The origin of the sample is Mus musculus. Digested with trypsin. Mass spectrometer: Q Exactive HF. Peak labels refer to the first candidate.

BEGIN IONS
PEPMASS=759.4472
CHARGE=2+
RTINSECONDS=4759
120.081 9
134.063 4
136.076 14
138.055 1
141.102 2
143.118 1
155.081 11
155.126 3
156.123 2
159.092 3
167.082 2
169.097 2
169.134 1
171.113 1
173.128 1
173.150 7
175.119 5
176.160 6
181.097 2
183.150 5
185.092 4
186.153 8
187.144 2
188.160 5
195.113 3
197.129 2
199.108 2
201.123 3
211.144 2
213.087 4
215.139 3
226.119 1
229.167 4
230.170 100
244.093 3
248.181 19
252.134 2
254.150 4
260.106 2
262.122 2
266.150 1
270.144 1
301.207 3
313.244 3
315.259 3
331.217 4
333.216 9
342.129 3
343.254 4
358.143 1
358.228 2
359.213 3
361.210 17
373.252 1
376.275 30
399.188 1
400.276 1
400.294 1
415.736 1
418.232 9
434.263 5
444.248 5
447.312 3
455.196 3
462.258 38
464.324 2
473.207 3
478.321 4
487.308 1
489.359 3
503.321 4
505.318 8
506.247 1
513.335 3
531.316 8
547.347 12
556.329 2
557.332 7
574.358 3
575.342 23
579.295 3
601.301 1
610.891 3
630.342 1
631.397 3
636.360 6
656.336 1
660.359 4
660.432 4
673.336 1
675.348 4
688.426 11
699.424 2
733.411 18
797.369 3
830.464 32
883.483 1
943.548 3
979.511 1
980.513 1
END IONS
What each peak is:
376.275,y1 +K[TMT6plex]
505.318,y2 +E
636.360,y3 +M
733.411,y4 +P
830.464,y5 +P
415.736,y5++
943.548,y6 +L
361.210,b1 +[TMT6plex]-M
462.258,b2 +T
575.342,b3 +I
688.426,b4 +L
487.308,y2-H2O
444.248,b2-H2O
557.332,b3-H2O
333.216,a1
434.263,a2
547.347,a3
660.432,a4
358.143,internal PME
455.196,internal PPME
230.170,tag ion
Candidate: [TMT6plex]-MTILPPMEK[TMT6plex] (confident, 99%)
Modifications: a TMT 6/10/11-plex tag on the N-terminus and a TMT 6/10/11-plex tag on K9
Calculated mass: 1516.8763 Da
Mass error: +2.3 ppm
Explained intensity: 55%
Cleavages seen: 8 of 8
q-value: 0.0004
Species: Mus musculus
Measured neutral mass: 1516.880 Da
Order taken from the database: none